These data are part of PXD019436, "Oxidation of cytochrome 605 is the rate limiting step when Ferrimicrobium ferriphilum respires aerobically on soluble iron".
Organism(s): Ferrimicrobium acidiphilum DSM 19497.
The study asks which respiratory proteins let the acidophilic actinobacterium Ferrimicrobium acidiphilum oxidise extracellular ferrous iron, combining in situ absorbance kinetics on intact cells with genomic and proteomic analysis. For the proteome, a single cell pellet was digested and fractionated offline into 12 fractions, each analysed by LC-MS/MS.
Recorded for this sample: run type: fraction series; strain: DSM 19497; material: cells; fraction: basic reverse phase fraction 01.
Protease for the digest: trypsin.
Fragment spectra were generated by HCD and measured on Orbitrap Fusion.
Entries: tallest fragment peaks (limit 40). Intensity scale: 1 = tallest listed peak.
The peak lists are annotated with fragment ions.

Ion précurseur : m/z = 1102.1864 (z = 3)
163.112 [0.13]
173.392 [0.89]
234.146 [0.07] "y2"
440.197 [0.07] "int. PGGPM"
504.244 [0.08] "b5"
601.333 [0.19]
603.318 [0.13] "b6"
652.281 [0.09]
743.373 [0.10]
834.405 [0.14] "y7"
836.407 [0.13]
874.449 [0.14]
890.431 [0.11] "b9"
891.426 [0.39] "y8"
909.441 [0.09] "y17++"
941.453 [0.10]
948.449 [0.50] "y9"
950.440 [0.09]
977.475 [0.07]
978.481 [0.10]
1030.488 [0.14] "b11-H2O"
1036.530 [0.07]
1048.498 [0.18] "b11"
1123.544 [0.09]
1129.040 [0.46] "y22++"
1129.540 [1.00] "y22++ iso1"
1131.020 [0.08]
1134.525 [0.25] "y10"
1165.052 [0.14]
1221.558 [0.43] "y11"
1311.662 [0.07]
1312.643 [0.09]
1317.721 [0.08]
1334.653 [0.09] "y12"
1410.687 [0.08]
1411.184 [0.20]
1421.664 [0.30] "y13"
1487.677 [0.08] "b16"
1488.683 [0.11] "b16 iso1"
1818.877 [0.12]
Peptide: GFIDAVSEASAPGGPMPDAISISWGGPESTWSK, 0.90
Molecular formula: C147H218N36O49S
Intensity explained: 60%
Bond coverage: 13 of 32